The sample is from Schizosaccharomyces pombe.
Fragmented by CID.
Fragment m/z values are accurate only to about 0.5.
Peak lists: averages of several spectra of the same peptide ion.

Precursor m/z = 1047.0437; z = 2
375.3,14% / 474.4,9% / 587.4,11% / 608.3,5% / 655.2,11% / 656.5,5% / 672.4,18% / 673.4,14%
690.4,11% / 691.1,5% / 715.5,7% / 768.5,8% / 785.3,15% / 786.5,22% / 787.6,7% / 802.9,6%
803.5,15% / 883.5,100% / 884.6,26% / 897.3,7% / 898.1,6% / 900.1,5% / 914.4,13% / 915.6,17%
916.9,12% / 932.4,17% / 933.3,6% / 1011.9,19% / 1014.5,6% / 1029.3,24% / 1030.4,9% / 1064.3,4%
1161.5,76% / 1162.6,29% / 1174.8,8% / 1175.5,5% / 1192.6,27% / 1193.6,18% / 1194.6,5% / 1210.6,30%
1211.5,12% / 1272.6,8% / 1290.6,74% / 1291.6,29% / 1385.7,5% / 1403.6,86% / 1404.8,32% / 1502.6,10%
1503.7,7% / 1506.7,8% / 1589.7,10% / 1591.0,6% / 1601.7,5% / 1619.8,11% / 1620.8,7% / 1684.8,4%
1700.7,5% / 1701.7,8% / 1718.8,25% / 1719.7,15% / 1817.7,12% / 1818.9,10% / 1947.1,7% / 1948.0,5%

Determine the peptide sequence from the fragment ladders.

A neutral mass of 2092.073 Da follows from the precursor at m/z 1047.0437 with charge 2+.

y ions read from the C-terminal end; the starting point is water plus a proton (19.018):
y? 474.4: +455.4 = an unread stretch
y? 587.4: +113.0 = L/I
y? 715.5: +128.1 = K/Q
y? 786.5: +71.0 = A
y? 883.5: +97.0 = P
y? 1161.5: +278.0 = a gap (could be D + Y, or F + M, or M + M(+15.99), in either order)
y? 1290.6: +129.1 = E
y? 1403.6: +113.0 = L/I
y? 1502.6: +99.0 = V
y? 1589.7: +87.1 = S
MH+ minus the last y ion: 503.4 = an unread stretch

In the b series, reading runs from the N-terminus and begins at a proton (1.007):
b? 690.4: +689.4 = an unread stretch
b? 803.5: +113.1 = L/I
b? 932.4: +128.9 = E
b? 1210.6: +278.2 = a gap (could be D + Y, or F + M, or M + M(+15.99), in either order)
b? 1506.7: +296.1 = an unread stretch
b? 1619.8: +113.1 = L/I
b? 1817.7: +197.9 = a gap (could be P + T, or V + V, in either order)
b? 1947.1: +129.4 = E
Taking water and the last b ion from MH+ leaves 128.0 = K/Q

The steps fix [503.4 Da]SVLE[278.2 Da]PA(K/Q)L[197.9 Da]E(K/Q), where a mass stands for residues that they leave open. Any L could be I.

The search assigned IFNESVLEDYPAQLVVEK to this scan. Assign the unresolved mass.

503.4 = IFNE (calculated 503.238)
278.2 = DY (calculated 278.090)
197.9 = VV (calculated 198.137)
The whole peptide comes to 2092.073 Da, against 2092.073 measured.

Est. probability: 99%
Annotated peaks: 474.4: y4+; 587.4: y5+; 715.5: y6+; 786.5: y7+; 883.5: y8+; 1161.5: y10+; 1290.6: y11+; 1403.6: y12+; 1502.6: y13+; 1589.7: y14+; 916.9: y16++; 690.4: b6+; 803.5: b7+; 932.4: b8+; 1210.6: b10+; 1506.7: b13+; 1619.8: b14+; 1817.7: b16+; 1947.1: b17+; 768.5: y7-H2O+; 1272.6: y11-H2O+; 1385.7: y12-H2O+; 672.4: b6-H2O+; 785.3: b7-H2O+; 914.4: b8-H2O+; 915.6: b8-NH3+; 1029.3: b9-H2O+; 1192.6: b10-H2O+; 1601.7: b14-H2O+; 375.3: y3+ or b3+; 1718.8: y15+ or b15+; 787.6: y7+ 13C; 884.6: y8+ 13C; 933.3: b8+ 13C; 1162.6: y10+ 13C; 1193.6: b10-H2O+ 13C; 1211.5: b10+ 13C; 1291.6: y11+ 13C; 1503.7: y13+ 13C; 1620.8: b14+ 13C; 1948.0: b17+ 13C